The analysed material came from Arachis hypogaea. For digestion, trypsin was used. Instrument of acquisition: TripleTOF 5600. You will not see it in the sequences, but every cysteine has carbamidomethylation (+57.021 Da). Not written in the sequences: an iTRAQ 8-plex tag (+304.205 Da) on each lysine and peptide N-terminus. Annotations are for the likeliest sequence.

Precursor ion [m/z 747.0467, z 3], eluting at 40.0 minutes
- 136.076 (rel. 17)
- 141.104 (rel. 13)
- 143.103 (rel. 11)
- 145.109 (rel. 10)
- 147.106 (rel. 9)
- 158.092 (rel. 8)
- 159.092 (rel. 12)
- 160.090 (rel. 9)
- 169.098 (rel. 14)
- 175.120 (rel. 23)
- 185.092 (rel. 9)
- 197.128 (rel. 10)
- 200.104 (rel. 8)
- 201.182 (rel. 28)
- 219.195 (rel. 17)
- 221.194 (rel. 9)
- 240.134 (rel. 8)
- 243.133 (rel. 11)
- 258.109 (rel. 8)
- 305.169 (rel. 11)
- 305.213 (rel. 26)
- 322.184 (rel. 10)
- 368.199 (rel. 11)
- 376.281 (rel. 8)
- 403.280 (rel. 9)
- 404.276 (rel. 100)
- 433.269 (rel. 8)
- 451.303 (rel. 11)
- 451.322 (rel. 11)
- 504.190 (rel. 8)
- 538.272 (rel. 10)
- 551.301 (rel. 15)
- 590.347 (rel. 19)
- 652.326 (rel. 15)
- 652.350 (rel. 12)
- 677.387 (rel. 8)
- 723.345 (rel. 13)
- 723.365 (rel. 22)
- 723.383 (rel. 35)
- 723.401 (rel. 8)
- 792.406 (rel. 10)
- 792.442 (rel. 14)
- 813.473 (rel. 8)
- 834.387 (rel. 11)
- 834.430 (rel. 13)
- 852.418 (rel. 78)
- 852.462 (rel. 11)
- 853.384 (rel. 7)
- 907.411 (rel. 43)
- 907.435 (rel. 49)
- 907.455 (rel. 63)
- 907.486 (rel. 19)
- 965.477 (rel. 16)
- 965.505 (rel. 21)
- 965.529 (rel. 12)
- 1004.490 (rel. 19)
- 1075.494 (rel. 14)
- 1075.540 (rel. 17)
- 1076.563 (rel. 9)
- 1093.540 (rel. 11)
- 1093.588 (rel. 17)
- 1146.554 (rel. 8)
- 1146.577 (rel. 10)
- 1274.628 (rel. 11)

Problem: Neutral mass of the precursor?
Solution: 2238.118 Da, which is the difference m/z − 1.00728 multiplied by 3.

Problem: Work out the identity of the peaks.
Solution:
- 175.120: y1+ +R
- 322.184: y2+ +F
- 551.301: y4+ +TQ
- 652.350: y5+ +T
- 723.383: y6+ +A
- 852.418: y7+ +E
- 965.505: y8+ +L
- 404.276: b1+ +V
- 677.387: b3+ +WS
- 792.406: b4+ +D
- 907.455: b5+ +D
- 1004.490: b6+ +P
- 1075.540: b7+ +A
- 1146.577: b8+ +A
- 1274.628: b9+ +Q
- 158.092: y1-NH3+
- 538.272: y9-H2O++
- 376.281: a1+
- 141.104: internal PA-CO
- 169.098: internal PA
- 200.104: internal AQ
- 240.134: internal PAA
- 243.133: internal LE
- 159.092: immonium W
- 305.213: whole tag

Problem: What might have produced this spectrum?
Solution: VWSDDPAAQLEATTQFR, probability 99%

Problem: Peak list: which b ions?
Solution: b1, b3, b4, b5, b6, b7, b8 and b9.

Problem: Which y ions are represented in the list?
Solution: y1, y2, y4, y5, y6, y7 and y8.

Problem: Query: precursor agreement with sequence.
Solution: m/z (calc) = 747.0481; error = -1.8 ppm.

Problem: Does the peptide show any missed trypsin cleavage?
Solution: Zero missed sites.